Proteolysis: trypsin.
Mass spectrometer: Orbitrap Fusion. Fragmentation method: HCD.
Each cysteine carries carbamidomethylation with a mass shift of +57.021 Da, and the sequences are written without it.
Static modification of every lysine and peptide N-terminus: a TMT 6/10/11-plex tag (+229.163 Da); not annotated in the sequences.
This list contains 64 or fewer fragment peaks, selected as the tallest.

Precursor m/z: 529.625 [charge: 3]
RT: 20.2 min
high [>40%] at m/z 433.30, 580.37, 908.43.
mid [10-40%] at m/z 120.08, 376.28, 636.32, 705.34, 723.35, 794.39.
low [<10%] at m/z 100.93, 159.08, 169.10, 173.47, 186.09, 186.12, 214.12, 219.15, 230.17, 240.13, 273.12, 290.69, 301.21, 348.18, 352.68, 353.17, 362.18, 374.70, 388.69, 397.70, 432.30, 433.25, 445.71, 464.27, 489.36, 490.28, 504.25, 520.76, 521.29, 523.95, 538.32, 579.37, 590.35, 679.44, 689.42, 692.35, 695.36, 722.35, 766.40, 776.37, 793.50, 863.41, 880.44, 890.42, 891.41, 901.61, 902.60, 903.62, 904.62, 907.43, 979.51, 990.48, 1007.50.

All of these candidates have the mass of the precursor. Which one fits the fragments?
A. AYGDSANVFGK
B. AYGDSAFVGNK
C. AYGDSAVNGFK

The answer is A, AYGDSANVFGK. How many b and y ions match? 13 for A, 7 for B and 10 for C.

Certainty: 0.99
Labelled peaks:
120.08  immonium F
159.08  internal SA
186.09  internal AN
186.12  internal NV-28
214.12  internal NV
230.17  whole tag
273.12  internal SAN
290.69  y3^2
301.21  b1
376.28  y1
433.30  y2
464.27  b2
521.29  b3
523.95  precursor-17^3
580.37  y3
636.32  b4
679.44  y4
695.36  a5
705.34  b5-18
723.35  b5
766.40  a6
794.39  b6
880.44  a7
890.42  b7-18
891.41  b7-17
908.43  b7
979.51  a8
990.48  b8-17
1007.50  b8